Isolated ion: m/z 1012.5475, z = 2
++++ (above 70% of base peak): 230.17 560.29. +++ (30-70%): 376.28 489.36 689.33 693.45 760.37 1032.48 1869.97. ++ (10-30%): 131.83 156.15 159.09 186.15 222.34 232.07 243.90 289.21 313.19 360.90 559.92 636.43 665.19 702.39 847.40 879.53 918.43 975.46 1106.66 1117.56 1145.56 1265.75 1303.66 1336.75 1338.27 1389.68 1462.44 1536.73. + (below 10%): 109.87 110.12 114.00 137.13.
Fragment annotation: 376.28 is y1, 489.36 is y2, 636.43 is y3, 693.45 is y4, 879.53 is y5, 1106.66 is y8, 560.29 is b3, 689.33 is b4, 760.37 is b5, 847.40 is b6, 918.43 is b7, 975.46 is b8, 1032.48 is b9, 1145.56 is b10, 289.21 is a1, 1117.56 is a10, 159.09 is immonium W, 230.17 is cleaved tag
Putative IDs:
* [TMT6plex]-SQDEASAGGLWGFIK[TMT6plex], secure
Formula: C86[13C]8H144N20[15N]2O27
Theoretical neutral mass: 2023.0780 Da
Error: +1.2 ppm
Matched intensity: 65%
Backbone bonds with an ion: 12 of 14
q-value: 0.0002
Neutral mass: 2023.080 Da

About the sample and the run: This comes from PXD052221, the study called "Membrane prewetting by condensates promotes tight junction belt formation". Organism: Canis lupus familiaris. Experimental condition: strain: MDCK-II. The enzyme used for digestion was trypsin. Measurements were performed with Orbitrap Fusion Lumos as the instrument.